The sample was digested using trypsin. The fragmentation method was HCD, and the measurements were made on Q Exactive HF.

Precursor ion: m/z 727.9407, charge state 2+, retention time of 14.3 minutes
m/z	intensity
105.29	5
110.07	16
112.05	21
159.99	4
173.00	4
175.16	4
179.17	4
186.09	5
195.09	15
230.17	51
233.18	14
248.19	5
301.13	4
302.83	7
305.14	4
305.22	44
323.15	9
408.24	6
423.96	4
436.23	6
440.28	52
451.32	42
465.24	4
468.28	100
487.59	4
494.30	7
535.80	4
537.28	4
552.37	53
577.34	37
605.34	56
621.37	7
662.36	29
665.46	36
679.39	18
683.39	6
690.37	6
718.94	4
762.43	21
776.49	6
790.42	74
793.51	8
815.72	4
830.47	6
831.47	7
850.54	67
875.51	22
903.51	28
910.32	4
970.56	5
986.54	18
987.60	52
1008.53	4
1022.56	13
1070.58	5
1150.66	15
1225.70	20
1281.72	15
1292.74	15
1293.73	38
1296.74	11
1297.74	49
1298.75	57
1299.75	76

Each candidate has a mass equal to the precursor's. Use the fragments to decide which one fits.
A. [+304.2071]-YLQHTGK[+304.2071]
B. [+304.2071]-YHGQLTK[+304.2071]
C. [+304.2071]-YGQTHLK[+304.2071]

[+304.2071]-YHGQLTK[+304.2071] (B). The matched b and y ions number 4 for A, 12 for B and 4 for C.

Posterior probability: 99%
Labelled peaks: 110.07 [Imm-H]; 186.09 [internal-GQ]; 195.09 [internal-HG]; 305.22 [cleaved tag]; 323.15 [internal-HGQ]; 436.23 [internal-HGQL]; 440.28 [a1]; 451.32 [y1]; 468.28 [b1]; 494.30 [y6^2+]; 552.37 [y2]; 577.34 [a2]; 605.34 [b2]; 662.36 [b3]; 665.46 [y3]; 718.94 [prec-H2O^2+]; 762.43 [a4]; 776.49 [y4-NH3]; 790.42 [b4]; 793.51 [y4]; 850.54 [y5]; 875.51 [a5]; 903.51 [b5]; 970.56 [y6-NH3]; 986.54 [b6-H2O]; 987.60 [y6]